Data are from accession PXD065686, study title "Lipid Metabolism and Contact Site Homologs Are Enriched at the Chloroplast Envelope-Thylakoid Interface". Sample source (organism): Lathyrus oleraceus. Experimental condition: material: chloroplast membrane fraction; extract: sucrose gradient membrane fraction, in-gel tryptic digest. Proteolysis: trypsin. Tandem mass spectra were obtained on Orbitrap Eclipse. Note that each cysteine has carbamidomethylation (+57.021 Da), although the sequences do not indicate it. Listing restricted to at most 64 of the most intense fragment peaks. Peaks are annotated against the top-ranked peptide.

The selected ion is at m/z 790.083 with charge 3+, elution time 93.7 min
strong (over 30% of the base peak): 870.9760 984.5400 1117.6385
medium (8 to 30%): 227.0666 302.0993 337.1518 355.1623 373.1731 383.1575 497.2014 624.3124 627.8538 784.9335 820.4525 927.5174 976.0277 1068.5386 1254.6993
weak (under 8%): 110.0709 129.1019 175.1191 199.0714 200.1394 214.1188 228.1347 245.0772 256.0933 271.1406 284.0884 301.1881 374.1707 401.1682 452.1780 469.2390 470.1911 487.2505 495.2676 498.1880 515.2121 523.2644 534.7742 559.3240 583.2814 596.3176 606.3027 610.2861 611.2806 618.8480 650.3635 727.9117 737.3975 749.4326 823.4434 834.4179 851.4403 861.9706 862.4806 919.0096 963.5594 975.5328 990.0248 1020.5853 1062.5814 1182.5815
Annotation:
y10 1117.64
y16^2+ 870.98
y18^2+ 984.54
y15^2+ 820.45
y17^2+ 927.52
y11 1254.70
b2-H2O 227.07
b3 302.10
y18-NH3^2+ 976.03
y11^2+ 627.85
y14^2+ 784.93
b4-H2O 383.16
a4 373.17
b5-H2O 497.20
y9 1020.59
b6-H2O 610.29
NI-CO internal 200.14
y6 749.43
H immonium 110.07
b3-H2O 284.09
b5-NH3 498.19
y11-H2O^2+ 618.85
y10^2+ 559.32
y5 650.36
GVN internal 271.14
y13^2+ 727.91
y20^2+ 1062.58
b4 401.17
b5 515.21
b2 245.08
y16-H2O^2+ 861.97
y1 175.12
y17-NH3^2+ 919.01
VN internal 214.12
TANS internal 374.17
NI internal 228.13
y18-H2O^2+ 975.53
y8 963.56
Candidate: EDGVNITANSLHPGTIVTNLFR
Match confidence: 99%
Also possible: -
PTMs: none; Monoisotopic mass: 2367.2183 Da; Matched intensity: 75%; Bond coverage: 15 of 21; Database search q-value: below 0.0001; Neutral mass: 2367.227 Da